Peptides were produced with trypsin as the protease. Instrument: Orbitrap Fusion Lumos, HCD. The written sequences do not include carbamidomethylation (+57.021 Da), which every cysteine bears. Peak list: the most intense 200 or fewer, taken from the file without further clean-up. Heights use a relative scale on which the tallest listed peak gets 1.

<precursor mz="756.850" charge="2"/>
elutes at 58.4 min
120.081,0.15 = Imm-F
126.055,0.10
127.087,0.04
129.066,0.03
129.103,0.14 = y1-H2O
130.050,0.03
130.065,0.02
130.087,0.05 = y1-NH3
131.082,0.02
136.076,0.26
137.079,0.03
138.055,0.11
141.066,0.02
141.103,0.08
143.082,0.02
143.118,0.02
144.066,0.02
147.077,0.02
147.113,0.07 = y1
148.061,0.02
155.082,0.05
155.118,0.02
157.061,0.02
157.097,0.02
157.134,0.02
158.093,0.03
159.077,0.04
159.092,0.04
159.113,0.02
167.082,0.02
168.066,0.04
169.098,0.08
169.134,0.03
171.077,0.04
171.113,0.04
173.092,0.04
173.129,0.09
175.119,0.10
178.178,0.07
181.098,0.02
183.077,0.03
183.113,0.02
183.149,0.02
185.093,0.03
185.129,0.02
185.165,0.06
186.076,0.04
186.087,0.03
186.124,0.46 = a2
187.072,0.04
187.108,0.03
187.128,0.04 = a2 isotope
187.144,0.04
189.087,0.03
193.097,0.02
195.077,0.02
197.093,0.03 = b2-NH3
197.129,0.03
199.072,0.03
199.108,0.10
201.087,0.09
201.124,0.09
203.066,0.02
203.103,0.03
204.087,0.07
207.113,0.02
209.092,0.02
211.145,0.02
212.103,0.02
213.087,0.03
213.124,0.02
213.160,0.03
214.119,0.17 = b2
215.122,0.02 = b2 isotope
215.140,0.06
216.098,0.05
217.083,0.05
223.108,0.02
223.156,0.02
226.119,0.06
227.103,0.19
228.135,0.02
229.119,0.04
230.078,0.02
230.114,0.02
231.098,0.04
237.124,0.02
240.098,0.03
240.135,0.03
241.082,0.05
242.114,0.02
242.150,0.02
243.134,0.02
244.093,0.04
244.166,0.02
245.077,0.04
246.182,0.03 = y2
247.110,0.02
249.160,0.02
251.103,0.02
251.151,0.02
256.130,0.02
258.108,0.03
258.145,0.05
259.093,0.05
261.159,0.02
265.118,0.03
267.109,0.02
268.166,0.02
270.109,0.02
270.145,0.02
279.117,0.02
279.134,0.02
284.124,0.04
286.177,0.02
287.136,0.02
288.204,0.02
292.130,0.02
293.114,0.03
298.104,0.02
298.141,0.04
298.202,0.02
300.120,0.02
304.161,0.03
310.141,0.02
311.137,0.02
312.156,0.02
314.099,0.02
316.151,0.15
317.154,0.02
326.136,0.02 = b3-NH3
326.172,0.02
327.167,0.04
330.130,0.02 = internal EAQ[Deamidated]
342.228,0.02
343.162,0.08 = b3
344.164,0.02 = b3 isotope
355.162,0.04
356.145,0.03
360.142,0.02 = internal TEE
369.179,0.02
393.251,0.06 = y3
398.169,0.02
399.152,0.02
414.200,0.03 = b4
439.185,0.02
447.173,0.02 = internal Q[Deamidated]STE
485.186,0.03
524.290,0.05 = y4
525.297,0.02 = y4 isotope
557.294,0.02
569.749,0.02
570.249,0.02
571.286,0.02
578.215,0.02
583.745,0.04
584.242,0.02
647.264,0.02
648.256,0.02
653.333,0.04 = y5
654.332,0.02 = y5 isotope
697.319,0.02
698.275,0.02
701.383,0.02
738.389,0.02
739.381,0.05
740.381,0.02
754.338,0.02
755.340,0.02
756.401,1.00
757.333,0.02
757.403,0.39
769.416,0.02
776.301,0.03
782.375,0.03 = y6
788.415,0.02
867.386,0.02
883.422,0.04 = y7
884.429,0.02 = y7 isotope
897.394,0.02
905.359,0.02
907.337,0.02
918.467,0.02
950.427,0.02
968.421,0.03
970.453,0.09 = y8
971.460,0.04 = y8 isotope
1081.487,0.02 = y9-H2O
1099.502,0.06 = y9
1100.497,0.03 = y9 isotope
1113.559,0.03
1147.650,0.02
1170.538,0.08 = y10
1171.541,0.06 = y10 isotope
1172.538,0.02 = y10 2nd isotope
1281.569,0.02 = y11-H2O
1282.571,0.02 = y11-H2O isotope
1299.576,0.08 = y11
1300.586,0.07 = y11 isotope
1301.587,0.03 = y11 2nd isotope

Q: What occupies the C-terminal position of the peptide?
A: Lysine, symbol K.

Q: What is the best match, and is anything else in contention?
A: NVEAQ[Deamidated]STEEMFVK, 99%

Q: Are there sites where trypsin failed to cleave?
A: It has none.

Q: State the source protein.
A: Leukocyte surface antigen CD47 (Cd47, Q61735, Mus musculus), residues 45 to 57.

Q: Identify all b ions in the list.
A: b2, b3 and b4.